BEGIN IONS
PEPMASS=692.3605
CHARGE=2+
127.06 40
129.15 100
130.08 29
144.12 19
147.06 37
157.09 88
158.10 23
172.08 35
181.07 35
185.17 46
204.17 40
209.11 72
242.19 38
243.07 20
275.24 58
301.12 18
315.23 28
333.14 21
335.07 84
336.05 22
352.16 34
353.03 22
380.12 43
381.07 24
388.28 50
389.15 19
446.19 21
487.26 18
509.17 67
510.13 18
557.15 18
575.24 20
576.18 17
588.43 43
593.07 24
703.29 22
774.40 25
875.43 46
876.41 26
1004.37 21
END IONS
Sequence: [-17.0265]-QPGNETADTVLKK, 99%
Modified residues: ammonia loss on the N-terminus | Intensity explained: 50% | Organism: Mus musculus | Residues the ladder does not order: Q1-P2, G3-N4
Peak labels:
147.06 → y1
275.24 → y2
388.28 → y3
487.26 → y4
588.43 → y5
703.29 → y6
774.40 → y7
875.43 → y8
209.11 → b2
380.12 → b4
509.17 → b5
129.15 → y1-18
181.07 → a2
352.16 → y6^2+ or a4
389.15 → y3 isotope
510.13 → b5 isotope
876.41 → y8 isotope

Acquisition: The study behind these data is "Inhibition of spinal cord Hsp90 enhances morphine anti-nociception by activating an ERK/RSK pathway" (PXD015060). Source organism: Mus musculus. Experimental condition: material: spinal cord lysate; extract: SDS-PAGE gel slice, in-gel trypsin digest. Instrument | Orbitrap Fusion Lumos. Expect fragment mass errors of up to 0.5 m/z.